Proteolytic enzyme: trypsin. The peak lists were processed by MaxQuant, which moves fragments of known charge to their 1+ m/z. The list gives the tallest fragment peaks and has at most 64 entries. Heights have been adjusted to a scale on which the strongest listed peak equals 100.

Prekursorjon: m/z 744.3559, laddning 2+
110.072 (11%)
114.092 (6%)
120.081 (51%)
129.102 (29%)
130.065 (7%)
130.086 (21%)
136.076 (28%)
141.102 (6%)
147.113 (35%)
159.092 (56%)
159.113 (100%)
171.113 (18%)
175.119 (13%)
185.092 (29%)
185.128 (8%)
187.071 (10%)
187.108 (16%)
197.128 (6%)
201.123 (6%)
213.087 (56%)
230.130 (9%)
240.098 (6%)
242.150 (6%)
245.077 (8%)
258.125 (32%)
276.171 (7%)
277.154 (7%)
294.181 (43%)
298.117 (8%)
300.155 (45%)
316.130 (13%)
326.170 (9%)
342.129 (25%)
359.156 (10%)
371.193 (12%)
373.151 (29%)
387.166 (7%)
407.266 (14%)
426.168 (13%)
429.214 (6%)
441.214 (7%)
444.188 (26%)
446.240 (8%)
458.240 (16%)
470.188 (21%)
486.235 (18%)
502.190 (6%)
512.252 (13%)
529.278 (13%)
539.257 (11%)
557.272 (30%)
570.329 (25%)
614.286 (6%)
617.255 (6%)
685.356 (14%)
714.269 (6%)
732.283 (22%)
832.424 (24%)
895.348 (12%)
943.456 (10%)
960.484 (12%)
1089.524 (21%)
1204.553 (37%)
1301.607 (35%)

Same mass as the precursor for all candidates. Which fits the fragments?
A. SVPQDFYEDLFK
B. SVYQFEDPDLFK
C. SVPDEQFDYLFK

SVPDEQFDYLFK, candidate C.

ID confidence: 99%
Fragment ions: 159.11 is a2; 213.09 is internal PD; 120.08 is immonium F; 294.18 is y2; 1204.55 is y9; 147.11 is y1; 1301.61 is y10; 129.10 is y1-H2O; 185.09 is internal PD-CO; 136.08 is immonium Y; 570.33 is y4; 342.13 is internal PDE; 832.42 is y6; 732.28 is internal PDEQFD; 1089.52 is y8; 130.09 is y1-NH3; 470.19 is internal PDEQ; 187.11 is b2; 407.27 is y3; 685.36 is y5; 426.17 is internal FDY; 960.48 is y7; 943.46 is y7-NH3; 245.08 is internal DE; 277.15 is y2-NH3; 276.17 is y2-H2O; 197.13 is internal VP; 617.26 is internal PDEQF